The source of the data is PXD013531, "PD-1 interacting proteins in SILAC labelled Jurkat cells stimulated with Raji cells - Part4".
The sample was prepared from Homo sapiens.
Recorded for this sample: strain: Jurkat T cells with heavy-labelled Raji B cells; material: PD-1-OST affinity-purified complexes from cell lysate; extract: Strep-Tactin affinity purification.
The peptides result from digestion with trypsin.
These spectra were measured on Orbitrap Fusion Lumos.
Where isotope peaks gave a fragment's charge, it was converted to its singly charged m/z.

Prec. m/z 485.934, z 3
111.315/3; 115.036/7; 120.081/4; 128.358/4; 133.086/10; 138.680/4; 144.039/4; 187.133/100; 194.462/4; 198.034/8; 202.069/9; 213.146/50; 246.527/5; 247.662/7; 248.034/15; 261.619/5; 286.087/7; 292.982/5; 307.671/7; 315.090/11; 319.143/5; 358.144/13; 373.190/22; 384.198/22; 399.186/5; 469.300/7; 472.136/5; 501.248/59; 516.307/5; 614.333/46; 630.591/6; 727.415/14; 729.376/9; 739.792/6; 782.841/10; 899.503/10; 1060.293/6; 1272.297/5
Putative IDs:
1. SNEILTAIIQGMR(+10.01) (90%)
Theoretical neutral mass: 1454.7791 Da; Backbone bonds with an ion: 5 of 12; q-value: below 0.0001; Protein: Importin subunit beta-1 (KPNB1, Q14974); Residues: 170-182; Taxon: Homo sapiens; Measured neutral mass: 1454.780 Da; Residues the ladder does not order: S1-L5, T6-A7, G11-R13
Peak annotations: y5²⁺ 307.671 | y3 373.190 | y4 501.248 | y5 614.333 | y6 727.415 | b7 729.376 | y8 899.503